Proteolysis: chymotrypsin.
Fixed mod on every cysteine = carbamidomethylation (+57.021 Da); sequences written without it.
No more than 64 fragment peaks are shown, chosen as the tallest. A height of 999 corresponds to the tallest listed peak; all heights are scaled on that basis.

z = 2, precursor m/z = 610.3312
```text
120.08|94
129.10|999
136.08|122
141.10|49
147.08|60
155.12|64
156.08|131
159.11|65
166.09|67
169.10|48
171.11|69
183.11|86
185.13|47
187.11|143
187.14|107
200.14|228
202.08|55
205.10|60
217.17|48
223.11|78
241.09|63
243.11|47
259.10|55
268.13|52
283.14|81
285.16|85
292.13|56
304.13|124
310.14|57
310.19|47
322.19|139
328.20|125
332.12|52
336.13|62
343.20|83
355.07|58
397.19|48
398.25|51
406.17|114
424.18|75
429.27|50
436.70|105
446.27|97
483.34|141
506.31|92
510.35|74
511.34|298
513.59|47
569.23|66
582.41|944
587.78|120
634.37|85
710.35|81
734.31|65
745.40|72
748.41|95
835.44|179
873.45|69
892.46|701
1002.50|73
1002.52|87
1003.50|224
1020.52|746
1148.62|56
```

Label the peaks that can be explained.
166.09 → y1 +F
322.19 → y2 +R
506.31 → y4 +AI
634.37 → y5 +Q
748.41 → y6 +N
835.44 → y7 +S
892.46 → y8 +G
1020.52 → y9 +Q
1148.62 → y10 +K
200.14 → b2 +AK
328.20 → b3 +Q
1002.52 → y9-H2O
1003.50 → y9-NH3
183.11 → b2-NH3
310.19 → b3-H2O
241.09 → internal GSN-H2O
259.10 → internal GSN
120.08 → Imm-F

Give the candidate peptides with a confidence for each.
AKQGSNQAIRF
Posterior probability: 99%
Also possible: n/a

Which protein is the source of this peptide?
Putative tricarboxylate transport protein, mitochondrial (K11H3.3, P34519), residues 189 to 199.